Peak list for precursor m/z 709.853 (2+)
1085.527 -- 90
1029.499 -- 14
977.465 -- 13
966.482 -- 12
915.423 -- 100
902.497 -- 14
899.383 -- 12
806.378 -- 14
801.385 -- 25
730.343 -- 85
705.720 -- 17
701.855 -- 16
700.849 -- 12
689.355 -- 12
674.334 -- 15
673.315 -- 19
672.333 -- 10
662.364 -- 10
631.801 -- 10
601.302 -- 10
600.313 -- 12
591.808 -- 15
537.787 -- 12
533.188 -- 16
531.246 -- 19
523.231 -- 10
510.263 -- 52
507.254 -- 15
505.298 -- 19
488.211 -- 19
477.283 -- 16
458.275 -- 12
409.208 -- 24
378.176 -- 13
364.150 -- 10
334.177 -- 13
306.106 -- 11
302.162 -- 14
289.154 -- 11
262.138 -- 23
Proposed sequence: YGLGLNAGYTFDK [0.99]
Explained intensity: 59% | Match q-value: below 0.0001 | Protein: Outer membrane receptor proteins, mostly Fe transport (SAMN05444388_113112, A0A1M5UEQ7) | Location: 738-750 | Protein's organism: Flavobacterium johnsoniae
Fragment annotation: y2 = 262.14, y3 = 409.21, y4 = 510.26, y5 = 673.32, y6 = 730.34, y7 = 801.39, y8 = 915.42, y10 = 1085.53, b3 = 334.18, b7 = 689.36, b6-H2O = 600.31, b6-NH3 = 601.30, b7-NH3 = 672.33, precursor-H2O²⁺ = 700.85, int. TFD = 364.15

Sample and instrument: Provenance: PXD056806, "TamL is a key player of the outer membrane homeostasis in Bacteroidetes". The sample was obtained from Flavobacterium johnsoniae. The sample: medium: CYE medium. Enzyme used for proteolysis: trypsin. Instrument: timsTOF Pro.